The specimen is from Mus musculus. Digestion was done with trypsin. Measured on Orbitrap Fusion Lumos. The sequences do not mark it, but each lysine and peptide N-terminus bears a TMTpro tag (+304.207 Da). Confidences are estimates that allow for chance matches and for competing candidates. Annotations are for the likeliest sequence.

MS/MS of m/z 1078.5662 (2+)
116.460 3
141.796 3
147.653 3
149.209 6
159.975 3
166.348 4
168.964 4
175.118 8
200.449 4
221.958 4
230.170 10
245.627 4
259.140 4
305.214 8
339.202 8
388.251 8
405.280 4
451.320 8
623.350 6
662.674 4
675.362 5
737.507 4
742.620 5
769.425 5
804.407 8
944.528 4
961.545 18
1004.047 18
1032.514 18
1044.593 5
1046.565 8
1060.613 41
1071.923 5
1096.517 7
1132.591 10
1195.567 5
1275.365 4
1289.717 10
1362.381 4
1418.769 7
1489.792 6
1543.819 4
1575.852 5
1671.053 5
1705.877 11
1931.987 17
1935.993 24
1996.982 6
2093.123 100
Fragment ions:
175.12: y1
623.35: y5
961.55: y8
1060.61: y9
1096.52: b7
259.14: y2-NH3
675.36: b4-CH4SO
804.41: b5-CH4SO
1032.51: b7-CH4SO
1046.57: prec-CH4SO++
339.20: internal-PIQ
305.21: tag ion
Proposed peptide: M(ox)ESAELDVPIQSIFTR 90%
Mods: oxidation on M1
Theoretical neutral mass: 2155.1156 Da
Precursor mass error: +1.1 ppm
Explained intensity: 29%
Bond coverage: 4 of 15
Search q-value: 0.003
Source protein: Thrombospondin-1 (Thbs1, P35441)
Residues: 174-189
Organism: Mus musculus
Precursor neutral mass: 2155.118 Da